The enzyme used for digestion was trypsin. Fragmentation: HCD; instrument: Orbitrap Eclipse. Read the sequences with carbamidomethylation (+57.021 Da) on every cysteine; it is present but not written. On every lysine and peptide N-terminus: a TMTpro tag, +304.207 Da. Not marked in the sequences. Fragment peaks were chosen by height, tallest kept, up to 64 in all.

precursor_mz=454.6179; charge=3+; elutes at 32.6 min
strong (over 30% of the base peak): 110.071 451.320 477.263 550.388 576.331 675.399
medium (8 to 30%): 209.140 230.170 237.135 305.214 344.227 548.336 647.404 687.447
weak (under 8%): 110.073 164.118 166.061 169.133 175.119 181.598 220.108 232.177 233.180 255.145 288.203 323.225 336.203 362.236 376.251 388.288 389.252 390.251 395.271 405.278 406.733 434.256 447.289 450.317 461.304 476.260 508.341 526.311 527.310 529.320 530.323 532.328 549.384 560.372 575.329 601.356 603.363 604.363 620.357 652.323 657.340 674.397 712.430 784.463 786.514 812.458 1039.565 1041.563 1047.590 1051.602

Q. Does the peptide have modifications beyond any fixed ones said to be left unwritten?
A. None.

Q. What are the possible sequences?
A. {"GDVVHVK": "99%"}

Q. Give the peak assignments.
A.
110.071 → Imm-H
209.140 → internal VH-CO
237.135 → internal VH
305.214 → whole tag
336.203 → internal VVH
344.227 → y_3^2
362.236 → b_1
406.733 → b_5^2
451.320 → y_1
477.263 → b_2
548.336 → a_3
550.388 → y_2
576.331 → b_3
647.404 → a_4
675.399 → b_4
687.447 → y_3
784.463 → a_5
786.514 → y_4
812.458 → b_5

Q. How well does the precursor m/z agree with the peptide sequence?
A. The calculated m/z equals 454.6181; accordingly, the error equals -0.4 ppm.

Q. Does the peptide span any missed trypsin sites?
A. Count: 0.

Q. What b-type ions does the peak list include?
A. b1, b2, b3, b4 and b5.